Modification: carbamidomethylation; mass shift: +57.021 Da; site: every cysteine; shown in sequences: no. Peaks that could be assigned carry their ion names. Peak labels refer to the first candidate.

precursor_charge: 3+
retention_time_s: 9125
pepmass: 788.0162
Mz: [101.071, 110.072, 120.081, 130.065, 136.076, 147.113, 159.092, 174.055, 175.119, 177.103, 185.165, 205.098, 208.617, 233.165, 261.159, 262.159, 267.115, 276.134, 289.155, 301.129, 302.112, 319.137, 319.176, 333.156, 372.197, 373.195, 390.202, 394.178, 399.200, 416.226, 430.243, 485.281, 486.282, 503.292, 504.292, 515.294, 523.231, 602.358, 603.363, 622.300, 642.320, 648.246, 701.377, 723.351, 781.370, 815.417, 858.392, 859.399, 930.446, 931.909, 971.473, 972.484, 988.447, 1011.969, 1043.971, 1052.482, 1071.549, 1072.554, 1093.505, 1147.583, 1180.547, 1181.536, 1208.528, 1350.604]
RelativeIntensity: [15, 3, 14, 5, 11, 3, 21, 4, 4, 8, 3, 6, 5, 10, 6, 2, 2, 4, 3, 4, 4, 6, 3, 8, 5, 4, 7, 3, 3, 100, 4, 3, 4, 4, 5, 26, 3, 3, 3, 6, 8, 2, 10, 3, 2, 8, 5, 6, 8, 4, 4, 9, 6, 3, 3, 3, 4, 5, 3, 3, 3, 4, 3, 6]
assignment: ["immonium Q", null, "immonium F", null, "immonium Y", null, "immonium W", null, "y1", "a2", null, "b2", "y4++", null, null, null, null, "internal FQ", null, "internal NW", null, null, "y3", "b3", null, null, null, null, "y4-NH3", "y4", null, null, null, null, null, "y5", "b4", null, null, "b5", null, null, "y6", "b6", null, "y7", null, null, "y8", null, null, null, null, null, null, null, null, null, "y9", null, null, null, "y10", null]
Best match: GFQW[+3.9949]VTGDTGTDYDNWVPSGR - 90%
Modified residues: oxidation to kynurenine on W4
Elemental formula: C104H144N28O36
Theoretical neutral mass: 2361.0298 Da
Bonds covered: 14 of 20
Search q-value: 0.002
Species: Gallus gallus
Observed mass: 2361.027 Da
Stretches of unproven order: G1-F2, G7-T11, S19-G20

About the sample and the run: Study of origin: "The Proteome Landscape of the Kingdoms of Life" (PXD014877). Automated in-StageTip (PreOmics iST) lysis, reduction and alkylation at 95 °C, trypsin/LysC digestion; eukaryotic peptides fractionated into 8 high-pH reversed-phase fractions; nanoLC on uPAC micropillar columns, label-free DDA on Q Exactive HF-X. Sample conditions: organism: Gallus gallus; fraction: high-pH fraction 7. The protease used was trypsin. The peptide ions were fragmented by HCD.